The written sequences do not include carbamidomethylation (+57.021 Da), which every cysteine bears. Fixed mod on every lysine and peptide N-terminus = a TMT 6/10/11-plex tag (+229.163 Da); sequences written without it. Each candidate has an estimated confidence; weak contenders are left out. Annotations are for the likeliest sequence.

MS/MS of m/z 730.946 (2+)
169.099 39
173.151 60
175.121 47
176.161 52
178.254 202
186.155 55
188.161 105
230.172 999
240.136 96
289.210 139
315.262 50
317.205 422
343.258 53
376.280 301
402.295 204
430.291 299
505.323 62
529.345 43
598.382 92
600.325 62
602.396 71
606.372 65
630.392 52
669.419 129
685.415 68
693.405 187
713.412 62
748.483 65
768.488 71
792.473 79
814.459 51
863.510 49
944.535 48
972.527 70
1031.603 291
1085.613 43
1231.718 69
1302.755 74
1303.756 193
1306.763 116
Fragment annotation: 376.280 is y1 | 505.323 is y2 | 606.372 is y3 | 693.405 is y4 | 792.473 is y5 | 863.510 is y6 | 1031.603 is y8 | 317.205 is b1 | 430.291 is b2 | 598.382 is b4 | 669.419 is b5 | 768.488 is b6 | 1085.613 is b9 | 289.210 is a1 | 402.295 is a2 | 169.099 is PA internal | 240.136 is PAA internal | 230.172 is tag ion
Best candidate: SLPAAVSTEK
Match probability: 0.99
Other contenders: none in contention
Modified residues: only the fixed ones | Theoretical neutral mass: 1459.8652 Da | Matched intensity: 68% | Bonds covered: 8 of 9 | Taxon: Desulfitobacterium hafniense

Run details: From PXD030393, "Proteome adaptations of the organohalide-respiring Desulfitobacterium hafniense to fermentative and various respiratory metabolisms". Origin (species): Desulfitobacterium hafniense DCB-2. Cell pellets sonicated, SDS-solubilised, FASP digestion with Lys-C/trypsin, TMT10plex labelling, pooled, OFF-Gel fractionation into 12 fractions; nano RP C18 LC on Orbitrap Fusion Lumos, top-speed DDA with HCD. The sample: strain: DCB-2; material: cells; extract: OFF-Gel peptide fraction; fraction: 07. The enzyme used for digestion was trypsin. Fragmentation by HCD; spectra measured on Orbitrap Fusion Lumos.